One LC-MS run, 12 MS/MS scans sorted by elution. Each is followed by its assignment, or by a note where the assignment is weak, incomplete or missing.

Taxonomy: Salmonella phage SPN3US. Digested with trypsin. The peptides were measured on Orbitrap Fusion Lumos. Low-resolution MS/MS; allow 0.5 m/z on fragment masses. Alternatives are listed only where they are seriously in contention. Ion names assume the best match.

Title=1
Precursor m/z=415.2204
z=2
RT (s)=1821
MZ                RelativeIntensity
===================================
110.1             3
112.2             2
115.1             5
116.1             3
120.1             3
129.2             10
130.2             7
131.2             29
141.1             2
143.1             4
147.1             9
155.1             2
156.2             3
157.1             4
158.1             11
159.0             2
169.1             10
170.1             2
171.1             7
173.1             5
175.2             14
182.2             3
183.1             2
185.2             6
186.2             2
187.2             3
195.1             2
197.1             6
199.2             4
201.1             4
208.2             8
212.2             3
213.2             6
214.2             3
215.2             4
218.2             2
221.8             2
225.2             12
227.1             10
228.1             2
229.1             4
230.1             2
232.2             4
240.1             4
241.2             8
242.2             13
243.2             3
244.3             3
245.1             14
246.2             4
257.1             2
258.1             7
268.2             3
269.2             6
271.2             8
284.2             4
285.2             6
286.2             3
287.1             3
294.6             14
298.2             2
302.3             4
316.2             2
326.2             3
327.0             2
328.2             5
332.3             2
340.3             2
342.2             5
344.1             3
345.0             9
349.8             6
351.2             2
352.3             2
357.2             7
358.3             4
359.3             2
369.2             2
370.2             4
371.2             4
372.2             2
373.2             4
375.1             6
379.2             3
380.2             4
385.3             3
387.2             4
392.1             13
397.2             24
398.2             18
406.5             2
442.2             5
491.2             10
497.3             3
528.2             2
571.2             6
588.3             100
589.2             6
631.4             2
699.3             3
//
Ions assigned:
175.2 y1 +R
232.2 y2 +G
392.1 y3 +C[Carbamidomethyl]
491.2 y4 +V
588.3 y5 +P
294.6 y5 2+
242.2 b2 +LQ
157.1 y1-H2O
158.1 y1-NH3
225.2 b2-NH3
589.2 y5 isotope
Shortlist:
1) LQPVC[Carbamidomethyl]GR, 98%
Monoisotopic mass: 828.4276 Da

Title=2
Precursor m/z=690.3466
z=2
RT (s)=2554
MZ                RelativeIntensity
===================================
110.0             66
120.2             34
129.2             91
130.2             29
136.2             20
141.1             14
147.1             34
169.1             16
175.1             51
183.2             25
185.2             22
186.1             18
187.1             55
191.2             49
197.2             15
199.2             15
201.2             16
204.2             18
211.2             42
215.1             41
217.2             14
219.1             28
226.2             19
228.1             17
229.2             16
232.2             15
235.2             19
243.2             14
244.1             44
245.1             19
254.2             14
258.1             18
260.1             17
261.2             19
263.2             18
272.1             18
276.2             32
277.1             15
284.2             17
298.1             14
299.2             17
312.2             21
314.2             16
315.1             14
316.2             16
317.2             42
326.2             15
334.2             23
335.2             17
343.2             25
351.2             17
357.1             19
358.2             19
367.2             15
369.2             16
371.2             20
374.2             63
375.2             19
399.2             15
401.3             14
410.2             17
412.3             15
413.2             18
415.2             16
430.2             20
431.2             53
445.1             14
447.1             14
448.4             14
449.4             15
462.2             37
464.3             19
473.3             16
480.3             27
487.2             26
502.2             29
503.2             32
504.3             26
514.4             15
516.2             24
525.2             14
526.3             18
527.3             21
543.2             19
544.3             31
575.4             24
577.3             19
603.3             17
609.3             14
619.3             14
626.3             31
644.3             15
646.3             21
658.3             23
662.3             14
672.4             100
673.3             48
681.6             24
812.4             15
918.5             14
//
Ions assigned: -
Shortlist: no peptide assigned

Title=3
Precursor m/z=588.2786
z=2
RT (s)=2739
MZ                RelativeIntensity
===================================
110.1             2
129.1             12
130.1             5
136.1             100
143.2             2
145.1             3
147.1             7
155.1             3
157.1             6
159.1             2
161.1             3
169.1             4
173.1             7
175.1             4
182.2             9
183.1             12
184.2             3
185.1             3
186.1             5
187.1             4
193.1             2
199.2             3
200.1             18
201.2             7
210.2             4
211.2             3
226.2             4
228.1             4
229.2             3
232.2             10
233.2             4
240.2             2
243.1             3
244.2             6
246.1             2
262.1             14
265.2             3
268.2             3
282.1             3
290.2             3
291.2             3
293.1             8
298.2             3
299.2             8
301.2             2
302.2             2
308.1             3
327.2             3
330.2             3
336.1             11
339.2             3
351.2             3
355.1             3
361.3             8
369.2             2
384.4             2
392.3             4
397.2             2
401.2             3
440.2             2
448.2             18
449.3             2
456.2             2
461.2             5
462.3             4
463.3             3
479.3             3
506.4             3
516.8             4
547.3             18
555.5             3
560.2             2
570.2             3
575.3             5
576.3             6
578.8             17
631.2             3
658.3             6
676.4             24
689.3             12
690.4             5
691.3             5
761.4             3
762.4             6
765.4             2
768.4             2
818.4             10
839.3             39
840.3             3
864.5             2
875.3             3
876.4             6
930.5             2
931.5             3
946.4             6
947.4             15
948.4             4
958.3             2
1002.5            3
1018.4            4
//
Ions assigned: -
Shortlist: no peptide assigned

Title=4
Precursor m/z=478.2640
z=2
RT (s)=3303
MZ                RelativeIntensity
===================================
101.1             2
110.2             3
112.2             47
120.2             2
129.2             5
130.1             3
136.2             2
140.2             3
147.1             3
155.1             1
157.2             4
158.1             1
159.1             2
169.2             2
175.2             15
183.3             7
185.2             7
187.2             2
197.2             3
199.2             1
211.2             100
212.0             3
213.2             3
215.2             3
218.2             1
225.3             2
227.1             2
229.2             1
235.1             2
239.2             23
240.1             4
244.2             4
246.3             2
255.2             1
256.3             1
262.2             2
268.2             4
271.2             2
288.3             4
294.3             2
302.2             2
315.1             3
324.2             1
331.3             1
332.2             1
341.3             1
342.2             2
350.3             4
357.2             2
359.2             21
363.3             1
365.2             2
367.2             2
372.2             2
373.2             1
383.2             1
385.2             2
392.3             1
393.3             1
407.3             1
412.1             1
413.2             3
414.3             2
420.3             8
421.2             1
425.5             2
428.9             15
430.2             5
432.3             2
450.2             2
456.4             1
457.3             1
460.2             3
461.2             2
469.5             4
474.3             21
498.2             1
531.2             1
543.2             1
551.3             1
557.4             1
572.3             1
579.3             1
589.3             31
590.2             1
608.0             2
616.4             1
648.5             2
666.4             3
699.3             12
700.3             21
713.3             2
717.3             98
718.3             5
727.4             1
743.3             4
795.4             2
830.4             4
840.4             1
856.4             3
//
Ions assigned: -
Shortlist: no peptide assigned

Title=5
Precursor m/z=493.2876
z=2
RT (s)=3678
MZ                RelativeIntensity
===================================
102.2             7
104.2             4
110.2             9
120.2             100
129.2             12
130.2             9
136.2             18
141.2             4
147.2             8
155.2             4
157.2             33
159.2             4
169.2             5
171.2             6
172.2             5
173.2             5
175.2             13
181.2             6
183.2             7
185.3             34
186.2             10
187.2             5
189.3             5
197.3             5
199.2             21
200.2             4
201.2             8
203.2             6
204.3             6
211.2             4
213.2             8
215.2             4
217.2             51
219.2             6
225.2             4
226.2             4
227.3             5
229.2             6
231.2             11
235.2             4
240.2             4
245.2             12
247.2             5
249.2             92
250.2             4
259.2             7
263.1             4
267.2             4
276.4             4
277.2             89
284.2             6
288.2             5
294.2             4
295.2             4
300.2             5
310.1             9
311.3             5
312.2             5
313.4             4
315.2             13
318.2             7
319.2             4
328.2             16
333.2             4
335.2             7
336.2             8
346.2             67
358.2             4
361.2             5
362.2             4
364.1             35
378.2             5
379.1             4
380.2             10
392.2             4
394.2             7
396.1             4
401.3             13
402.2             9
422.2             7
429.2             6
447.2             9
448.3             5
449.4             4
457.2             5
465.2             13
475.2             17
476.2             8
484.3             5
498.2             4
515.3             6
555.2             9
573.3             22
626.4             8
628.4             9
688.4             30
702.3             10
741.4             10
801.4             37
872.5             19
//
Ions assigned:
175.2 y1 +R
288.2 y2 +I
401.3 y3 +L
573.3 y5 +GD
688.4 y6 +D
801.4 y7 +L
872.5 y8 +A
185.3 b2 +LA
157.2 a2 or y1-H2O
Shortlist:
1) LALDGDLIR, 98%
Monoisotopic mass: 984.5604 Da

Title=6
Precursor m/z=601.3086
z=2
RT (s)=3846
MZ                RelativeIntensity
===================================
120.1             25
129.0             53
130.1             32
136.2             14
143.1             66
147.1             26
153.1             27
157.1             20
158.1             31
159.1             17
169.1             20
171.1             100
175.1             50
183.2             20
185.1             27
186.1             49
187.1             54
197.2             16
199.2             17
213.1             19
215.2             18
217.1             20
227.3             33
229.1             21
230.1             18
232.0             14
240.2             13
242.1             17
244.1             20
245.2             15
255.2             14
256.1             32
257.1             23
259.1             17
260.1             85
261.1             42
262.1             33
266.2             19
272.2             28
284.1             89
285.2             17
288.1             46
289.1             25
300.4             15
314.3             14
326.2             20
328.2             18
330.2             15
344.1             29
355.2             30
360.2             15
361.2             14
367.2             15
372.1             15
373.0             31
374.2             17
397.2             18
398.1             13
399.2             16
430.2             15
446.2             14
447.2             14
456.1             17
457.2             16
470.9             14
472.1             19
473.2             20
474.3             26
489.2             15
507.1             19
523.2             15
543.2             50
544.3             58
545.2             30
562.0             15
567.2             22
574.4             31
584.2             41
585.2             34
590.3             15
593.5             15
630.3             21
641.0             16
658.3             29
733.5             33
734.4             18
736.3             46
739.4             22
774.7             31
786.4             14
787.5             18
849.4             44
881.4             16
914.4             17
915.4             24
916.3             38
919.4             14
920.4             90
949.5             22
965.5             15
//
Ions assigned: -
Shortlist: no peptide assigned

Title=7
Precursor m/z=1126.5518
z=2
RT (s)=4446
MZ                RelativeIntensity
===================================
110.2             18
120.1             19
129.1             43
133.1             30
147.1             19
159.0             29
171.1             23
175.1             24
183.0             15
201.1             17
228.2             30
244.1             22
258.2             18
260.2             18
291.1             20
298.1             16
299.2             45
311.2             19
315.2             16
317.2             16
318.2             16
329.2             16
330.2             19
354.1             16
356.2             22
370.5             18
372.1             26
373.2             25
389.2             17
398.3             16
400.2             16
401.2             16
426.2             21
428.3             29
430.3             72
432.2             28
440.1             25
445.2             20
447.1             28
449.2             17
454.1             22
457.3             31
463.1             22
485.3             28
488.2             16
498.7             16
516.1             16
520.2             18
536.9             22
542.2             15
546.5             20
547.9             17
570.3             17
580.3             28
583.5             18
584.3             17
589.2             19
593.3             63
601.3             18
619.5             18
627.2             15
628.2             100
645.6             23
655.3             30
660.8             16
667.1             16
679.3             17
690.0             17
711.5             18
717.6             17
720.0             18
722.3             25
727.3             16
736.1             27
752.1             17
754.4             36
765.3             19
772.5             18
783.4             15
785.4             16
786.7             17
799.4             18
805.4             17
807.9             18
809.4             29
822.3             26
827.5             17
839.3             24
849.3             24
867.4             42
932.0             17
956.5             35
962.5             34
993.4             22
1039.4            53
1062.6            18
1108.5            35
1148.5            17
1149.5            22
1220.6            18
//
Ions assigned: -
Shortlist: not identified

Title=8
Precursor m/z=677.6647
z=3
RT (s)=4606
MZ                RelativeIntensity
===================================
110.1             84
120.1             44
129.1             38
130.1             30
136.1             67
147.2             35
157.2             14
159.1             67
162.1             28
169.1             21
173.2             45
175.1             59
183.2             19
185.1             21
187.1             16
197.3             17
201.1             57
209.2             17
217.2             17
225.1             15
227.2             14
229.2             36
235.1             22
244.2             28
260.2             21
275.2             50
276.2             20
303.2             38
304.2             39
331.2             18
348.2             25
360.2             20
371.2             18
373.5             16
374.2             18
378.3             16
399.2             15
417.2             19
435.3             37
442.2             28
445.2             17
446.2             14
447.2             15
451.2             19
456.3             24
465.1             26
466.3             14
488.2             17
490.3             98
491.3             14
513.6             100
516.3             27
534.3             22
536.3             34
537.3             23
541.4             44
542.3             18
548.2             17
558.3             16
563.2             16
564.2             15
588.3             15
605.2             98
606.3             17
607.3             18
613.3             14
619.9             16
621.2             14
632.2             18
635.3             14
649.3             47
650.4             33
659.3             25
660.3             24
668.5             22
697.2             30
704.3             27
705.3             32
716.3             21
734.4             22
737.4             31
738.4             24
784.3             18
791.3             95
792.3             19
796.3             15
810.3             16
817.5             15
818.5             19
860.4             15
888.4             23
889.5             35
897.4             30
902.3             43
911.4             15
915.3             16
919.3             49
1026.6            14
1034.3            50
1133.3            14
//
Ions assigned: -
Shortlist: no peptide assigned

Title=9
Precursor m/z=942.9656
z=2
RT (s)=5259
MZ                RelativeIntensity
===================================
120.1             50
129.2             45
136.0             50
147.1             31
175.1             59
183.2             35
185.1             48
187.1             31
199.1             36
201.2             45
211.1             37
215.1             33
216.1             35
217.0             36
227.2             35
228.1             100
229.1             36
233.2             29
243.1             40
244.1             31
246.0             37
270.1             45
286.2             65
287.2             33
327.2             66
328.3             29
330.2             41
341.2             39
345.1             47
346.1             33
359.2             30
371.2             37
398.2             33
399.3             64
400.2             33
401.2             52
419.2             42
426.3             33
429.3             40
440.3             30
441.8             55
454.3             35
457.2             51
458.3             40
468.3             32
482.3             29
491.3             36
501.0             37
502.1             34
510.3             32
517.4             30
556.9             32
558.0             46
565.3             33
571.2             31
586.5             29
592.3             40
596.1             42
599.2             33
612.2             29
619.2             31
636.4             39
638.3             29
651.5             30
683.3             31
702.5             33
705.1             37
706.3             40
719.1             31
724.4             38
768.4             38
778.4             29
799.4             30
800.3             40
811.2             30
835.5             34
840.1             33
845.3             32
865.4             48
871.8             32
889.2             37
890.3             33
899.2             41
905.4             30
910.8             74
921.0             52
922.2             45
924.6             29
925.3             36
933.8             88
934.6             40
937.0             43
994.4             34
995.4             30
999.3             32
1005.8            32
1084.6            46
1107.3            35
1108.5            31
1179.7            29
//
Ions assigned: -
Shortlist: unidentified

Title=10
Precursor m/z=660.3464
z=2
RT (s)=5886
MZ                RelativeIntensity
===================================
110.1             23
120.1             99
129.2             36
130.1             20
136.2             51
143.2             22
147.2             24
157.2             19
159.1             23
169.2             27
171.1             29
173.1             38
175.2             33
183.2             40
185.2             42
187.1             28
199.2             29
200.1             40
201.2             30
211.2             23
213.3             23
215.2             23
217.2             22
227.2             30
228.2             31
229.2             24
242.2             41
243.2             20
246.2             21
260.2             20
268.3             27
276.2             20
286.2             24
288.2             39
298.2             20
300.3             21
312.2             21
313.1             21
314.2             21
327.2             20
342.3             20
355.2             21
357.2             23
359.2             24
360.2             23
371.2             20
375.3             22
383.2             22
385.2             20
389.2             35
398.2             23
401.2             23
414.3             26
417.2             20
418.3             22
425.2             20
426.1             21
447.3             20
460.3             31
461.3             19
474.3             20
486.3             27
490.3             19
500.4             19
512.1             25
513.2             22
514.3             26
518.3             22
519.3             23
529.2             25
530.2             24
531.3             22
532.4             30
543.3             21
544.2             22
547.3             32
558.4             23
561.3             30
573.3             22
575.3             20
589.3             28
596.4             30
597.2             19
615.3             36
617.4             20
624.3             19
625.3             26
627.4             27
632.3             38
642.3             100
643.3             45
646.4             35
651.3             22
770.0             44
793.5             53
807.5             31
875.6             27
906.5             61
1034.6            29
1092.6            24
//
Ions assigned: -
Shortlist: no reliable match

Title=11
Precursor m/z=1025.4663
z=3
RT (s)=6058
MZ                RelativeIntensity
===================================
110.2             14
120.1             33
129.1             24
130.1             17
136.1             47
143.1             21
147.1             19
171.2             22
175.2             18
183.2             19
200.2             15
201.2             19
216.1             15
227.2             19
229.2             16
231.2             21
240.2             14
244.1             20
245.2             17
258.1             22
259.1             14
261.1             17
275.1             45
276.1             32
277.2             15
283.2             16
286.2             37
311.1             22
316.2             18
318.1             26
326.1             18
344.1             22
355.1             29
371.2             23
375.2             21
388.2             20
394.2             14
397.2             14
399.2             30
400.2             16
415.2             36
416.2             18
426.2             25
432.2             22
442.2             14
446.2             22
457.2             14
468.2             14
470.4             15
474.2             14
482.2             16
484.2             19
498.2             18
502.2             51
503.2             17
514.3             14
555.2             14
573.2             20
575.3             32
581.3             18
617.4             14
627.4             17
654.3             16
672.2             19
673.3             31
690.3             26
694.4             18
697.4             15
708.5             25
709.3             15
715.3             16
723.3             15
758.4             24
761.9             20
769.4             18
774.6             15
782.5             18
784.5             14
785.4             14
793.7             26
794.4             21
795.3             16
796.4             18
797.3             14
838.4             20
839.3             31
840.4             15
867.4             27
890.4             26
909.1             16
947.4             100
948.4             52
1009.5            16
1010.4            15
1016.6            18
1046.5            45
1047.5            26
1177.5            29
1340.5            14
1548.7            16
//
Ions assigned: -
Shortlist: unidentified

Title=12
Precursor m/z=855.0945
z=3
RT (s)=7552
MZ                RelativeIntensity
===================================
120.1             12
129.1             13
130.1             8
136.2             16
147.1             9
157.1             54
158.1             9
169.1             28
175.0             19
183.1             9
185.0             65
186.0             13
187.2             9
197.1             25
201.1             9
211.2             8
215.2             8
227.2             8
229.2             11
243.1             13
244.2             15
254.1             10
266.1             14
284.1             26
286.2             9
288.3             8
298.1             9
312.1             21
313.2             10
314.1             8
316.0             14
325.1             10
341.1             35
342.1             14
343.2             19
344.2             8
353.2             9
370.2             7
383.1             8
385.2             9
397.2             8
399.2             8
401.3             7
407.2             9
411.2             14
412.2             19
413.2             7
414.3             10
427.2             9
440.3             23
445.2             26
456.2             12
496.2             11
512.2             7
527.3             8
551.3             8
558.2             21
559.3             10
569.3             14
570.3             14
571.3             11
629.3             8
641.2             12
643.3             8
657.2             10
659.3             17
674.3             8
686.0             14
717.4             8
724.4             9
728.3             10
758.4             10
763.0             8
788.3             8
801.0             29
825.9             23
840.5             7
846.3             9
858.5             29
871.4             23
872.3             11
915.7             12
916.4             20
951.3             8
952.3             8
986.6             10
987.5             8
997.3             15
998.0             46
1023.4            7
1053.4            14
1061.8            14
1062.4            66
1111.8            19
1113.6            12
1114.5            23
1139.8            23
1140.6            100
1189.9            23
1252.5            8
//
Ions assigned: -
Shortlist: no reliable match